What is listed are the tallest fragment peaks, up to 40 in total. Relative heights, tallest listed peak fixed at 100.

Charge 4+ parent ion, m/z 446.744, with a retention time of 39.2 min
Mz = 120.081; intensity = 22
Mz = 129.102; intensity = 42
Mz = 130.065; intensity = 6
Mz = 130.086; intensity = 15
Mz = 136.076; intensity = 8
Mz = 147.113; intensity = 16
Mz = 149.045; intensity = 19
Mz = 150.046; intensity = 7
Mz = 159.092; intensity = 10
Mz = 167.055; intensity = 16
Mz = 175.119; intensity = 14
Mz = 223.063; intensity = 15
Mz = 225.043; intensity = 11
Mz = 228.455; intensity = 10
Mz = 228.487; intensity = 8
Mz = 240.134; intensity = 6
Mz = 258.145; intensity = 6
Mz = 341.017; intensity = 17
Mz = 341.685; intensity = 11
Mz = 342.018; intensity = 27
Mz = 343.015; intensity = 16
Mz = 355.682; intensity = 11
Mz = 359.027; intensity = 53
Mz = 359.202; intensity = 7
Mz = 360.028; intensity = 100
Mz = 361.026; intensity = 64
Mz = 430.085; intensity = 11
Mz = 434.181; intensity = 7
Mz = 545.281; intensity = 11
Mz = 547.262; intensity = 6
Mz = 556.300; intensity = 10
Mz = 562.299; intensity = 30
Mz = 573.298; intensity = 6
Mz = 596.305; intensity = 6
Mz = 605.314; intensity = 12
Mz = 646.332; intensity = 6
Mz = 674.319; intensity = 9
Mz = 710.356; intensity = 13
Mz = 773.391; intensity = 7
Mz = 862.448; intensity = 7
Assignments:
ion	m/z
y1	147.11
y5	605.31
y7	862.45
y14^3	562.30
y1-H2O	129.10
y1-NH3	130.09
y2-H2O	258.15
b11-NH3^2	646.33
ID: VSSRLEHLEKELSEK - fairly high
Explained intensity: 20% | Source protein: Kinesin-like protein KIF7 (KIF7, Q2M1P5) | Precursor neutral mass: 1782.947 Da | Residues the ladder does not order: S2-L8, E9-K10, E11-E14

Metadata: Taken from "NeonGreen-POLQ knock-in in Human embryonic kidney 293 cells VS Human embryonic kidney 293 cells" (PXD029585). Sample from Homo sapiens. Sample details: strain: HEK-293T; material: nuclear extract; extract: mNeonGreen-Trap immunoprecipitation. The proteins were cleaved with trypsin. The instrument in this experiment was Orbitrap Exploris 480; ions were fragmented by HCD.